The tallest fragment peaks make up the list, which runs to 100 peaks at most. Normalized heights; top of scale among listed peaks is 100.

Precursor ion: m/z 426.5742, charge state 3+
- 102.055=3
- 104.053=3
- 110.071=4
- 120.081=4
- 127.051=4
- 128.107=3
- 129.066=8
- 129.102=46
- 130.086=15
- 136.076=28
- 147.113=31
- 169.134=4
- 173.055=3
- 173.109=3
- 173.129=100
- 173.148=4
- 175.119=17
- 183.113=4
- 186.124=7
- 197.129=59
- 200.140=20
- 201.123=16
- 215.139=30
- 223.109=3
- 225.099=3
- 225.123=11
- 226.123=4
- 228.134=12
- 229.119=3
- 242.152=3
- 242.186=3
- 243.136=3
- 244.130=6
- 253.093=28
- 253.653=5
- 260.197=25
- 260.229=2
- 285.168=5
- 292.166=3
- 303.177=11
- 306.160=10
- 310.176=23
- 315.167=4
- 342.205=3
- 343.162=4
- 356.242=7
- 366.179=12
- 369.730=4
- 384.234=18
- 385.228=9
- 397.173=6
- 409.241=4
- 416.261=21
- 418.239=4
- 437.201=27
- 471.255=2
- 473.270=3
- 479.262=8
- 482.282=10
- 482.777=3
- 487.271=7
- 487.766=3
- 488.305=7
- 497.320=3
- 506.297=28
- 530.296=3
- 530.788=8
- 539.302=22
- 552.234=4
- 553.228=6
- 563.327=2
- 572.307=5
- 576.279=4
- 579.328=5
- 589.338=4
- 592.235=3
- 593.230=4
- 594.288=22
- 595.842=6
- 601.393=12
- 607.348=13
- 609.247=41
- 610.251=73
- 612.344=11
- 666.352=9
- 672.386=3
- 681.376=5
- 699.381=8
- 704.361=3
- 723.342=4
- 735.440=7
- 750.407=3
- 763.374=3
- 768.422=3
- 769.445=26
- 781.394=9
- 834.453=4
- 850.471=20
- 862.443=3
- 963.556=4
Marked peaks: 147.113 -> y(1), 310.176 -> y(2), 409.241 -> y(3), 506.297 -> y(4), 253.653 -> y(4)^2, 607.348 -> y(5), 735.440 -> y(6), 850.471 -> y(7), 963.556 -> y(8), 482.282 -> y(8)^2, 539.302 -> y(9)^2, 595.842 -> y(10)^2, 201.123 -> b(2), 315.167 -> b(3), 129.102 -> y(1)-18, 130.086 -> y(1)-17, 292.166 -> y(2)-18, 589.338 -> y(5)-18, 473.270 -> y(8)-18^2, 530.296 -> y(9)-18^2, 530.788 -> y(9)-17^2, 183.113 -> b(2)-18, 173.129 -> a(2), 343.162 -> NLD internal, 471.255 -> NLDK internal, 136.076 -> Imm-Y
Best hit: SLNLDKTPVYK
Probability: 99%
Could also be: none in contention
Calculated mass: 1276.7027 Da | Protein: DUF2797 domain-containing protein (Celly_1933, F0RD55) | Protein's organism: Cellulophaga lytica | Order not shown by the fragments: none
Looks chimeric with: DHILDLK (2+), giving 253.093 -> b(2), 260.197 -> y(2), 366.179 -> b(3), 479.262 -> b(4), 488.305 -> y(4), 594.288 -> b(5), 601.393 -> y(5)

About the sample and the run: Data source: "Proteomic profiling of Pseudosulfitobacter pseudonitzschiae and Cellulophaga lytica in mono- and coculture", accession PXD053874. Species in the dataset: Cellulophaga lytica and Pseudosulfitobacter pseudonitzschiae. The sample: material: cells from agar colonies; medium: RMAR agar (1.2% agar). Proteins were proteolysed with trypsin. Mass spectrometer: Orbitrap Exploris 480. Fragmentation method: HCD.